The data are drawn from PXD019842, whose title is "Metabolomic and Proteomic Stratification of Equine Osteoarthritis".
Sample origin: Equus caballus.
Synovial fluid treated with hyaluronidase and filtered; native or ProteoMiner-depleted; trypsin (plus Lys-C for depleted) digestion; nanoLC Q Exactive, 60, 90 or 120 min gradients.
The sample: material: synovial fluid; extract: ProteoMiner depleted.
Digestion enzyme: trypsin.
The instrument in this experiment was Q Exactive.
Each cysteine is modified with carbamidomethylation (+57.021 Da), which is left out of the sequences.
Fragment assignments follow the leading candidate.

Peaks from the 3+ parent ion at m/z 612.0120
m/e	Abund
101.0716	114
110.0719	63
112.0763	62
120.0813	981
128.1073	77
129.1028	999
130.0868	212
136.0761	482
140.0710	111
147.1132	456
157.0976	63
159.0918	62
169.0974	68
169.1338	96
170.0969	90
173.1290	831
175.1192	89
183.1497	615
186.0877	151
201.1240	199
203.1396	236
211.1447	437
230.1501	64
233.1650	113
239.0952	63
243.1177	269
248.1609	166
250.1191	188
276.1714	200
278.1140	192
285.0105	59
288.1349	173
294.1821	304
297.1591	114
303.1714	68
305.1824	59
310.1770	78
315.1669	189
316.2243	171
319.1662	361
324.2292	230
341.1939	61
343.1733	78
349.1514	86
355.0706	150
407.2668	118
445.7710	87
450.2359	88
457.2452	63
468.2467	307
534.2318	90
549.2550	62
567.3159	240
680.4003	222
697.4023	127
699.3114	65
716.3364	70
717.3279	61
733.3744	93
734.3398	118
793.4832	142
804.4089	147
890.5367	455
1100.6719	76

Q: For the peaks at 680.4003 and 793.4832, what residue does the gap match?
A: The gap amounts to 113.0829; the matching residue is leucine or isoleucine (L/I) at residue mass 113.0841.

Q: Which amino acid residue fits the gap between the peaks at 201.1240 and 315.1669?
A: Observed difference: 114.0429. Matching residue: asparagine (N). Residue mass: 114.0429.

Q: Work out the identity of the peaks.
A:
101.07	immonium Q
129.10	y1-H2O
130.09	y1-NH3
136.08	immonium Y
147.11	y1
173.13	a2
201.12	b2
230.15	y2-H2O
248.16	y2
297.16	b3-H2O
315.17	b3
324.23	int LPL
349.15	int YGQ
445.77	y8^2
450.24	y4-H2O
468.25	y4
567.32	y5
680.40	y6
716.34	b7-H2O
717.33	b7-NH3
793.48	y7
890.54	y8
1100.67	y10

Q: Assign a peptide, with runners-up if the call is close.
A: SINYGQAPLPLLVGYTK
How sure: very high